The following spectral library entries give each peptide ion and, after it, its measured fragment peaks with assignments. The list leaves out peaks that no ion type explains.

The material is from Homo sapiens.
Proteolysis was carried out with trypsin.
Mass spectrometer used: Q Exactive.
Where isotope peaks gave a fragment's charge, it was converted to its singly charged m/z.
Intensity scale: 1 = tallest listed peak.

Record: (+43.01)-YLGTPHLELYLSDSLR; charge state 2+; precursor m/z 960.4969
(110.072 0.130)(imm. H) (136.076 0.154)(imm. Y) (175.119 0.135)(y1) (179.081 0.078)(a1) (201.124 0.034)(int. LS)
(207.077 0.242)(b1) (207.124 0.166)(int. PH-CO) (235.119 0.409)(int. PH) (249.159 0.072)(int. LY-CO) (251.150 0.048)(int. HL)
(272.159 0.038)(int. LGT) (277.155 0.058)(int. LY) (320.161 0.159)(b2) (375.233 0.269)(y3) (377.183 0.142)(b3)
(577.297 0.038)(y5) (673.358 0.112)(y11(2+)) (712.877 0.052)(y12-H2O(2+)) (792.413 0.040)(y14-NH3(2+)) (853.441 0.192)(y7)
(966.526 0.156)(y8) (1095.576 0.302)(y9) (1208.645 0.616)(y10) (1442.768 1.000)(y12)
Posterior probability: 90%

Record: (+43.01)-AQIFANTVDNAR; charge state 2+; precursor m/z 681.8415
(101.071 0.355)(imm. Q) (115.050 0.210)(b1) (120.081 0.205)(imm. F) (158.092 0.031)(y1-NH3) (175.119 0.138)(y1)
(186.088 0.021)(int. AN) (191.118 0.020)(int. FA-CO) (214.155 0.059)(int. QI-CO) (215.114 0.088)(a2) (219.113 0.026)(int. FA)
(226.082 0.041)(b2-NH3) (233.165 0.047)(int. IF-CO) (242.149 0.022)(int. QI) (243.109 0.994)(b2) (246.157 0.050)(y2)
(261.160 0.033)(int. IF) (301.114 0.023)(int. DNA) (328.198 0.068)(a3) (339.165 0.047)(b3-NH3) (343.171 0.025)(y3-NH3)
(356.192 0.359)(b3) (360.198 0.313)(y3) (458.200 0.023)(y4-NH3) (475.224 0.131)(y4) (503.260 0.053)(b4)
(574.294 0.099)(b5) (675.341 0.138)(y6) (771.377 0.043)(b7-H2O) (772.360 0.120)(b7-NH3) (789.384 0.360)(b7)
(842.410 0.042)(y8-H2O) (843.397 0.112)(y8-NH3) (860.421 0.612)(y8) (989.479 0.040)(y9-H2O) (990.466 0.146)(y9-NH3)
(1007.489 1.000)(y9) (1102.558 0.037)(y10-H2O) (1120.575 0.262)(y10)
Posterior probability: 85%

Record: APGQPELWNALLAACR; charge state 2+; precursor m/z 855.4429
(101.071 0.045)(imm. Q) (141.103 0.049)(a2) (159.092 0.027)(imm. W) (169.097 0.096)(b2) (175.119 0.056)(y1)
(226.119 0.058)(b3) (227.103 0.050)(int. PE) (283.141 0.194)(int. PGQ) (340.187 0.038)(int. PEL) (354.177 0.144)(b4)
(646.370 0.029)(y6) (717.408 0.038)(y7) (733.885 0.045)(y13-H2O(2+)) (831.459 0.107)(y8) (1017.523 0.153)(y9)
(1130.604 0.104)(y10) (1356.710 1.000)(y12)
Posterior probability: 99%